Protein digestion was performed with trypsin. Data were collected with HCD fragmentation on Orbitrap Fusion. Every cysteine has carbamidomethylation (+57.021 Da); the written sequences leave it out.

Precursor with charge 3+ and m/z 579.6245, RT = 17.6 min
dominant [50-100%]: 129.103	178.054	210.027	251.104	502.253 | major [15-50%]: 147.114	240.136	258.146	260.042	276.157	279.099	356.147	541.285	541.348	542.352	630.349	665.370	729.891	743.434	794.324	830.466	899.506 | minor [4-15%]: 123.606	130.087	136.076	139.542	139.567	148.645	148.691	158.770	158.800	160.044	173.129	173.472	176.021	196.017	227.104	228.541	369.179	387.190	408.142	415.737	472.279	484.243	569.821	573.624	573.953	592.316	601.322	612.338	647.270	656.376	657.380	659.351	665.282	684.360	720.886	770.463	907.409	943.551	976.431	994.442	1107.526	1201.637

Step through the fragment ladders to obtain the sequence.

The precursor is at m/z 579.6245, its charge is 3+, and its neutral mass is 1735.852 Da.

From the C-terminus, the y series, with water plus one proton (19.018) as its origin:
y1 147.114: +128.096 = K
y2 276.157: +129.043 = E
y4 502.253: +226.096 = a mass that would fit E + P
y5 630.349: +128.096 = K
y6 743.434: +113.085 = L/I
y7 830.466: +87.032 = S
y8 943.551: +113.085 = L/I
y10 1201.637: +258.086 = tentatively E + E
From the final y ion to the whole peptide (MH+): 535.22 = an open gap

b ions, from the N-terminus, starting at a proton (1.007):
b2 279.099: +278.092 = a mass that would fit D + Y, or F + M, or M + M(+15.99)
b3 408.142: +129.043 = E
b5 665.282: +257.140 = a mass that would fit E + K, or R + T
b6 794.324: +129.042 = E
b7 907.409: +113.085 = L/I
b8 994.442: +87.033 = S
b9 1107.526: +113.084 = L/I

The complement of y 1201.637 lies 128.09 from b 408.142: K
The complement of y 1201.637 lies 129.05 from b 665.282: E

Reading, N- to C-terminus: [278.092]EKEELSLK[226.096]EK (unresolved stretches are given as masses). L is written for L/I.

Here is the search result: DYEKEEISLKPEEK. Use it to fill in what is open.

Gap 278.092 -> DY (278.090)
Gap 226.096 -> PE (226.095)
Whole peptide: calculated 1735.852 Da, measured 1735.852.

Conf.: secure
Ions assigned: y4 = 502.253; a2 = 251.104; y1-H2O = 129.103; b6 = 794.324; y7 = 830.466; y2-H2O = 258.146; y2 = 276.157; y12^2 = 729.891; y11^2 = 665.370; y5 = 630.349; b2 = 279.099; y1 = 147.114; int(PEE) = 356.147; y13^3 = 541.285; y6 = 743.434; y3-H2O = 387.190; int(PE) = 227.104; y1-NH3 = 130.087; y4-H2O = 484.243; Y immonium = 136.076; y12-H2O^2 = 720.886; y10^2 = 601.322; y8^2 = 472.279; p-NH3^3 = 573.953; b7 = 907.409; y7^2 = 415.737; b5 = 665.282; p-H2O^3 = 573.624; b8 = 994.442; y10 = 1201.637; y8 = 943.551; b3 = 408.142; b8-H2O = 976.431; y10-H2O^2 = 592.316; b5-H2O = 647.270; b9 = 1107.526; y5-H2O = 612.338